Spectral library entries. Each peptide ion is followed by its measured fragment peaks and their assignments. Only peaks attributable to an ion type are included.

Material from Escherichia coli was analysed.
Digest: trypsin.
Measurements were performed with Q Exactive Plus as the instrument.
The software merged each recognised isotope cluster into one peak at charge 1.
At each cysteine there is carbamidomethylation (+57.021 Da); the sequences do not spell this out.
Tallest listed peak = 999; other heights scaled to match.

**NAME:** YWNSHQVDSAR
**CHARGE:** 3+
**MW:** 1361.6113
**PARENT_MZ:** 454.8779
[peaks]
- 101.071 (24) (Q immonium)
- 110.072 (179) (H immonium)
- 136.076 (999) (Y immonium)
- 159.078 (50) (SA internal)
- 159.092 (157) (W immonium)
- 175.119 (147) (y1)
- 225.099 (68) (SH internal)
- 322.155 (152) (a2)
- 333.188 (141) (y3)
- 350.149 (49) (b2)
- 448.213 (118) (y4)
- 498.729 (135) (y9-17^2)
- 547.283 (207) (y5)
- 675.341 (203) (y6)
- 812.401 (305) (y7)
- 899.427 (193) (y8)
- 1013.474 (329) (y9)
- 1182.531 (320) (y10-17)
- 1199.559 (329) (y10)
Confidence in the match: confident

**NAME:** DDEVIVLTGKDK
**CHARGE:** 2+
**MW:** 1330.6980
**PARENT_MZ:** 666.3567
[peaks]
- 102.055 (24) (E immonium)
- 129.102 (80) (y1-18)
- 186.124 (53) (GK internal)
- 203.066 (81) (a2)
- 231.062 (374) (b2)
- 332.107 (31) (a3)
- 360.104 (989) (b3)
- 431.175 (45) (a4)
- 447.257 (148) (y4)
- 459.174 (556) (b4)
- 548.304 (204) (y5)
- 551.328 (61) (y10^2)
- 572.256 (153) (b5)
- 657.349 (127) (p-18^2)
- 661.386 (394) (y6)
- 760.457 (879) (y7)
- 873.539 (999) (y8)
- 972.608 (134) (y9)
Confidence in the match: confident

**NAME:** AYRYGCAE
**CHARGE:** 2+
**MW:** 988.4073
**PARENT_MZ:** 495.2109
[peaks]
- 102.056 (172) (E immonium)
- 130.050 (204) (y1-18)
- 133.043 (86) (C(cam) immonium)
- 136.076 (445) (Y immonium)
- 148.061 (889) (y1)
- 201.087 (78) (y2-18)
- 204.079 (20) (CA-28 internal)
- 207.113 (277) (a2)
- 218.058 (20) (GC internal)
- 219.098 (397) (y2)
- 232.076 (28) (CA internal)
- 235.107 (32) (b2)
- 381.122 (25) (YGC internal)
- 391.209 (222) (b3)
- 554.270 (64) (b4)
- 611.293 (121) (b5)
- 743.329 (434) (a6)
- 755.313 (366) (y6)
- 771.324 (999) (b6)
- 814.367 (655) (a7)
- 842.361 (416) (b7)
- 918.373 (122) (y7)
Confidence in the match: confident